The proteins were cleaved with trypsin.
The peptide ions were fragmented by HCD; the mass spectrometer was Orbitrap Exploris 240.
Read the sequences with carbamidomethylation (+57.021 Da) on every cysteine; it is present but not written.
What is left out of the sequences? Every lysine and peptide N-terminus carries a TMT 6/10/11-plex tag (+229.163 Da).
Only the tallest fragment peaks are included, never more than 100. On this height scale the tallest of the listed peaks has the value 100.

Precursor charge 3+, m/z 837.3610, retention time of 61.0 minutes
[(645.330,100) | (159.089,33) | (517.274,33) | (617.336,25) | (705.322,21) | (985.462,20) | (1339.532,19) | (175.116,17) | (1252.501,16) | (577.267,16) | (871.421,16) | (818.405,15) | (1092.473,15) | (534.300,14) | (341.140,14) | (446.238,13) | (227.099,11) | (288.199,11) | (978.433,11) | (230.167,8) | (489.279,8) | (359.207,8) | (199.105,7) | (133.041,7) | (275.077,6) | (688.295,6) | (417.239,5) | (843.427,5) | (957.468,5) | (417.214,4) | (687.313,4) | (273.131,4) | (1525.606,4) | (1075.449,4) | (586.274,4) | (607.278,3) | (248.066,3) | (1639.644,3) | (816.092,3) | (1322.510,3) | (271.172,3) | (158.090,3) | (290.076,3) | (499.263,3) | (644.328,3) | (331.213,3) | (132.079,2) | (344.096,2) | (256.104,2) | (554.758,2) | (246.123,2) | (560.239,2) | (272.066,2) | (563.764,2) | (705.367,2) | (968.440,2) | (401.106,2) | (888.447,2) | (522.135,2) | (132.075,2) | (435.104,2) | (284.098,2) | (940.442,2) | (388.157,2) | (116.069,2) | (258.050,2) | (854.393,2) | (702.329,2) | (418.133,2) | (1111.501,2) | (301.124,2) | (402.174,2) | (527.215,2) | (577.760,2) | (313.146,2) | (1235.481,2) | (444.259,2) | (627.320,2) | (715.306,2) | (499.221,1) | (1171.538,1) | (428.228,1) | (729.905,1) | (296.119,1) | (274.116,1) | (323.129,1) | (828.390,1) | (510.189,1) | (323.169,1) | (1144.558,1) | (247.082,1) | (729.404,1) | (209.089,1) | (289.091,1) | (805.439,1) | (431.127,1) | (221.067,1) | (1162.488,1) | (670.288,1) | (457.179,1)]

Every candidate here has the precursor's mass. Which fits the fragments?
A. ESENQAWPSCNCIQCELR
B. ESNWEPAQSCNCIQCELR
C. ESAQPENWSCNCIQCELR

Answer C: ESAQPENWSCNCIQCELR. Counting the matched b and y ions gives 14 for A, 14 for B and 18 for C.

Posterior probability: 0.99
Fragment ions:
m/z 175.116: y1
m/z 288.199: y2
m/z 417.239: y3
m/z 577.267: y4
m/z 705.322: y5
m/z 818.405: y6
m/z 978.433: y7
m/z 1092.473: y8
m/z 1252.501: y9
m/z 1339.532: y10
m/z 1525.606: y11
m/z 1639.644: y12
m/z 359.207: b1
m/z 446.238: b2
m/z 517.274: b3
m/z 645.330: b4
m/z 871.421: b6
m/z 985.462: b7
m/z 1171.538: b8
m/z 158.090: y1-NH3
m/z 271.172: y2-NH3
m/z 560.239: y4-NH3
m/z 687.313: y5-H2O
m/z 688.295: y5-NH3
m/z 1075.449: y8-NH3
m/z 1235.481: y9-NH3
m/z 1322.510: y10-NH3
m/z 428.228: b2-H2O
m/z 499.263: b3-H2O
m/z 627.320: b4-H2O
m/z 854.393: b6-NH3
m/z 968.440: b7-NH3
m/z 331.213: a1
m/z 489.279: a3
m/z 617.336: a4
m/z 843.427: a6
m/z 957.468: a7
m/z 199.105: int. PE-CO
m/z 209.089: int. PE-H2O
m/z 227.099: int. PE
m/z 247.082: int. CN-CO
m/z 248.066: int. SC
m/z 256.104: int. WS-H2O
m/z 272.066: int. CE-H2O
m/z 273.131: int. NW-CO
m/z 274.116: int. WS
m/z 275.077: int. CN
m/z 289.091: int. QC
m/z 290.076: int. CE
m/z 301.124: int. NW
m/z 323.129: int. PEN-H2O
m/z 341.140: int. PEN
m/z 388.157: int. NWS
m/z 402.174: int. CIQ
m/z 418.133: int. QCE
m/z 435.104: int. CNC
m/z 522.135: int. SCNC
m/z 527.215: int. PENW
m/z 133.041: immonium C(cam)
m/z 159.089: immonium W
m/z 230.167: intact tag